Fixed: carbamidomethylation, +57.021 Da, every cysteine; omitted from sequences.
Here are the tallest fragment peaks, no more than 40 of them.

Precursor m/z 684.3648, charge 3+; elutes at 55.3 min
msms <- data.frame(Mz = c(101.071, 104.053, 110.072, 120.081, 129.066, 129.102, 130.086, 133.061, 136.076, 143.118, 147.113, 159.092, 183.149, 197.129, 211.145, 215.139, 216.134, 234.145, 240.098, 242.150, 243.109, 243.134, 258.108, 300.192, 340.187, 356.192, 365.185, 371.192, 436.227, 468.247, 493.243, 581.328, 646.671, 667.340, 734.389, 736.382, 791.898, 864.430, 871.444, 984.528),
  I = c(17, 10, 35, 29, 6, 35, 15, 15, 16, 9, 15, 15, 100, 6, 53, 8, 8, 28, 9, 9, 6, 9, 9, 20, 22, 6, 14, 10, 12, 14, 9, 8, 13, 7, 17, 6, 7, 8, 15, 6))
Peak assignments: 147.113 y1 +K; 234.145 y2 +S; 365.185 y3 +M; 493.243 y4 +Q; 734.389 y7 +GAI; 871.444 y8 +H; 436.227 y8^2+; 984.528 y9 +L; 864.430 y15^2+; 646.671 y17^3+ +PL; 211.145 b2 +IP; 581.328 b5 +LEQ; 129.102 y1-H2O; 130.086 y1-NH3; 216.134 y2-H2O; 183.149 a2; 129.066 internal GA; 215.139 internal LE-CO; 240.098 internal EQ-H2O; 242.150 internal QL; 243.109 internal NQ; 243.134 internal LE; 258.108 internal EQ; 340.187 internal PLE; 356.192 internal QLN; 371.192 internal LEQ; 468.247 internal PLEQ; 101.071 Imm-Q; 104.053 Imm-M; 110.072 Imm-H
Possible sequences:
- IPLEQLNQMLHGAIQMSK (99%)
Modifications: none
Molecular formula: C89H151N25O26S2
Precursor error: +1.1 ppm
Explained intensity: 80%
Observed mass: 2050.073 Da
Termini: one end was not made by the enzyme

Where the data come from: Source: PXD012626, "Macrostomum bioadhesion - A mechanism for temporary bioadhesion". Organism of origin: Macrostomum lignano. Experimental condition: strain: DV1. The proteins were cleaved with trypsin. Mass spectrometer: Q Exactive. Fragmentation method: HCD.